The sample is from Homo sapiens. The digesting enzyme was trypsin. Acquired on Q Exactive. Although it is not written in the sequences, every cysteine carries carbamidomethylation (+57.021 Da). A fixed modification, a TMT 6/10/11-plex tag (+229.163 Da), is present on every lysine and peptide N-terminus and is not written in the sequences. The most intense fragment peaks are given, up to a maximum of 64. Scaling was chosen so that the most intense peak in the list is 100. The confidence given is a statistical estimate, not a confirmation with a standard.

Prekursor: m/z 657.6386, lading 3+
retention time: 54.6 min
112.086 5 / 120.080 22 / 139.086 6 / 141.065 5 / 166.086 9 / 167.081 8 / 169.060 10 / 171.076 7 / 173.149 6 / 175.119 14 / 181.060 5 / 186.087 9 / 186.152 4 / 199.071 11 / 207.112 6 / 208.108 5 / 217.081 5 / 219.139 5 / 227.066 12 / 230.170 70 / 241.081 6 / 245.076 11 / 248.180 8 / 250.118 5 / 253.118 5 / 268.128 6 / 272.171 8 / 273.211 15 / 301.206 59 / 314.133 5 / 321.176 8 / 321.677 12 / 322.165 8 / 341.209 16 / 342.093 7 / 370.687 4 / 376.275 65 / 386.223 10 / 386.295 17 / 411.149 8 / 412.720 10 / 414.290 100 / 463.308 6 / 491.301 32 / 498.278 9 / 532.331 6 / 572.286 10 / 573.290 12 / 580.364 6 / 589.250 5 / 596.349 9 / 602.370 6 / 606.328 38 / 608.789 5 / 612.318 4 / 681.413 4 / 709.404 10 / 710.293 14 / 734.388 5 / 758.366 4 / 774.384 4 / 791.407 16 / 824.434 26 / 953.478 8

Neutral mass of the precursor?
Result 1969.894 Da; calc: (m/z − 1.00728) × 3.

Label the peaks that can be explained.
414.290 b2; 230.170 tag ion; 376.275 y1; 301.206 b1; 606.328 y3; 491.301 y2; 824.434 b6-98; 386.295 a2; 791.407 y5; 273.211 a1; 227.066 ED-18 internal; 245.076 ED internal; 709.404 b5-98; 186.087 GQ internal; 953.478 b7-98; 580.364 b4-98; 217.081 ED-28 internal; 734.388 y4; 774.384 y5-17

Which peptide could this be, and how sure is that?
ALPS[Phospho]EDEEGQDDK
Estimated probability: 99%

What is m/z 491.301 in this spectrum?
m/z 491.301: y2, the last 2 residues (DK), charge 1+.